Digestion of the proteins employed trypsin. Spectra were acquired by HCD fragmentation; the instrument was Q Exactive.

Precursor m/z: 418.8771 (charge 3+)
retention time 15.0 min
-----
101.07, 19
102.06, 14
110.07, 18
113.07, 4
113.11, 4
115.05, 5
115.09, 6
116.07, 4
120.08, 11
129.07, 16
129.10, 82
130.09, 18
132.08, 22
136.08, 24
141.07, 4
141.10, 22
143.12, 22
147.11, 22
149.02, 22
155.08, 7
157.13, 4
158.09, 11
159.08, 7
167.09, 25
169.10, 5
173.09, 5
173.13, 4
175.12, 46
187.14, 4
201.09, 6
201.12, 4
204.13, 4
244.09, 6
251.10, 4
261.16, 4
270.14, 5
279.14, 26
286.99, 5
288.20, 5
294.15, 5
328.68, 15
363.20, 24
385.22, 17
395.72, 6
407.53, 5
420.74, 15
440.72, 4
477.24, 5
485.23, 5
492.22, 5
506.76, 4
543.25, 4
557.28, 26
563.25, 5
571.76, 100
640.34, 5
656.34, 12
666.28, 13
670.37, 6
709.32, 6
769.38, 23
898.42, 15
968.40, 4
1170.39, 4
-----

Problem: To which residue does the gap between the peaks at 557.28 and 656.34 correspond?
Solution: A gap of 99.06 fits valine (V), residue mass 99.07.

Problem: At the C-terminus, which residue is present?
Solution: R = arginine.

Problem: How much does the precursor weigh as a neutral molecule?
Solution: The m/z less the proton mass (1.00728), all multiplied by 3, is 1253.609 Da.

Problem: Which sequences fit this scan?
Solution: NQGDALVH(cam)STR
Confidence: strong, 90%

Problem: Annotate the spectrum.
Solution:
101.07  imm(Q)
110.07  imm(H)
158.09  y_1-NH3
175.12  y_1
244.09  internal-GDA
270.14  y_4-H2O++
279.14  y_4++
328.68  y_5++
363.20  y_3
385.22  y_6++
420.74  y_7++
506.76  y_9++
557.28  y_4
656.34  y_5

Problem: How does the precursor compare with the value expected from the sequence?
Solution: The calculated m/z is 418.8777, so the error is -1.4 ppm.